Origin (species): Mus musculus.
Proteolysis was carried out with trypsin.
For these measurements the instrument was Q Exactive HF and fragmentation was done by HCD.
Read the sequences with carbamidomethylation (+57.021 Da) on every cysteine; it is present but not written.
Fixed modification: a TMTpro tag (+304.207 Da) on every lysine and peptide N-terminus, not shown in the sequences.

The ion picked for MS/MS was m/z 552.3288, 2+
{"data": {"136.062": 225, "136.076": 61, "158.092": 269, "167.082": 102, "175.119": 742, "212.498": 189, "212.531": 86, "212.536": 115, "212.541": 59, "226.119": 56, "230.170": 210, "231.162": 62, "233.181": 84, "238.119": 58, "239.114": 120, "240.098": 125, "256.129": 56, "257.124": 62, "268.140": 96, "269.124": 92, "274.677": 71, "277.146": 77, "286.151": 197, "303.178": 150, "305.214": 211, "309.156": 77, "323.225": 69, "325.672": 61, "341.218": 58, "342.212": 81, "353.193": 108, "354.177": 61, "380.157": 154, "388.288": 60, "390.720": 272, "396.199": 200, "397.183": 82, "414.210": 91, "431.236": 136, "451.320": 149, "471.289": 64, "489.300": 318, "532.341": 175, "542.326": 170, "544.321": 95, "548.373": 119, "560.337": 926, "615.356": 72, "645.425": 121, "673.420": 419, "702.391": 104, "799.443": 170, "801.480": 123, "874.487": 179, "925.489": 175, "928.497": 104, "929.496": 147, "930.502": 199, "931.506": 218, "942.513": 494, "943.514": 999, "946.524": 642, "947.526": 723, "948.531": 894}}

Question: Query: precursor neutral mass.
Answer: 1102.643 Da, which is the difference m/z − 1.00728 multiplied by 2.

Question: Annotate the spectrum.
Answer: 175.12 is y1 +R, 303.18 is y2 +Q, 431.24 is y3 +Q, 544.32 is y4 +I, 615.36 is y5 +A, 702.39 is y6 +S, 489.30 is b2 +PS, 560.34 is b3 +A, 673.42 is b4 +I, 801.48 is b5 +Q, 158.09 is y1-NH3, 286.15 is y2-NH3, 414.21 is y3-NH3, 471.29 is b2-H2O, 542.33 is b3-H2O, 532.34 is a3, 645.43 is a4, 305.21 is intact tag

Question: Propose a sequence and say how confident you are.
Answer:
- PSAIQQR [99%]

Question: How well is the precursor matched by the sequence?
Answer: The expected m/z is 552.3282, making the error +1.0 ppm.

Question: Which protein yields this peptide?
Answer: Eukaryotic initiation factor 4A-I (Eif4a1, P60843), residues 55 to 61; number of other genes with the same peptide: 4.

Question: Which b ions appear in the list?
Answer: b2, b3, b4 and b5.

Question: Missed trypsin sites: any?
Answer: No site was missed.